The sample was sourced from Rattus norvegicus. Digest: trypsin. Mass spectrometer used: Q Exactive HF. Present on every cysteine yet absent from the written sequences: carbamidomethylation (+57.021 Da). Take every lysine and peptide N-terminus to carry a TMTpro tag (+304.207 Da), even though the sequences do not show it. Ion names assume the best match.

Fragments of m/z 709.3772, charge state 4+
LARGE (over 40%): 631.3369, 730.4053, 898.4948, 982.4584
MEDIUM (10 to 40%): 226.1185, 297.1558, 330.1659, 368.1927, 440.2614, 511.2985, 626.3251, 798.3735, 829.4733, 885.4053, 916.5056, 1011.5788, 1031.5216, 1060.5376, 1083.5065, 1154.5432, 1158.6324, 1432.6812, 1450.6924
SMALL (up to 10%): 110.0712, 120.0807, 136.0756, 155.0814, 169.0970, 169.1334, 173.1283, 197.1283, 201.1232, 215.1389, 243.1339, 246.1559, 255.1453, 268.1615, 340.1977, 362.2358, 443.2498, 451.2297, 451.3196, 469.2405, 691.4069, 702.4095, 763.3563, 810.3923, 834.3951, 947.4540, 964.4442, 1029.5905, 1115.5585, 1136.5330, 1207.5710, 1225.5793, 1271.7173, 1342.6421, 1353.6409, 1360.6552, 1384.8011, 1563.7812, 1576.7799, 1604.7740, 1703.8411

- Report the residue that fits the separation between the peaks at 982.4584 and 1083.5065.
  The distance between the peaks is 101.0481, which fits the residue mass of threonine (T), 101.0477.

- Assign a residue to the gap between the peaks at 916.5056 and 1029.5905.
  Subtraction gives 113.0849, which matches the residue mass of leucine or isoleucine (L/I) (113.0841).

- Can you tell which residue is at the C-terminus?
  Arginine [R].

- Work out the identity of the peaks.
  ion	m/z
y4+	440.2614
y5+	511.2985
y6+	626.3251
y8+	798.3735
y9+	885.4053
y10+	982.4584
y11+	1083.5065
y12+	1154.5432
y13+	1225.5793
y15+	1353.6409
y16+	1450.6924
y17+	1563.7812
b1+	362.2358
b4+	631.3369
b5+	730.4053
b6+	829.4733
b7+	916.5056
b8+	1029.5905
b9+	1158.6324
b10+	1271.7173
b11+	1384.8011
y2-NH3+	255.1453
y10-H2O+	964.4442
y12-H2O+	1136.5330
y13-H2O+	1207.5710
y16-H2O+	1432.6812
b7-H2O+	898.4948
b8-H2O+	1011.5788
a5+	702.4095
int. PG	155.0814
int. AP	169.0970
int. SI-CO	173.1283
int. SI	201.1232
int. IE-CO	215.1389
int. PGA	226.1185
int. IE	243.1339
int. PGAA	297.1558
int. SIE	330.1659
int. PGAAA	368.1927
int. SIEI	443.2498
int. PGAAAT	469.2405

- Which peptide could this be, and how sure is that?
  {"GPGDVVSIEILPGAAATPSGDDAPAPR": "99%"}

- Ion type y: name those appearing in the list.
  y4, y5, y6, y8, y9, y10, y11, y12, y13, y15, y16 and y17.

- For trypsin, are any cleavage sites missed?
  No site was missed.

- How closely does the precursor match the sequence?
  A theoretical m/z of 709.3768 puts the error at +0.5 ppm.

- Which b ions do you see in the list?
  b1, b4, b5, b6, b7, b8, b9, b10 and b11.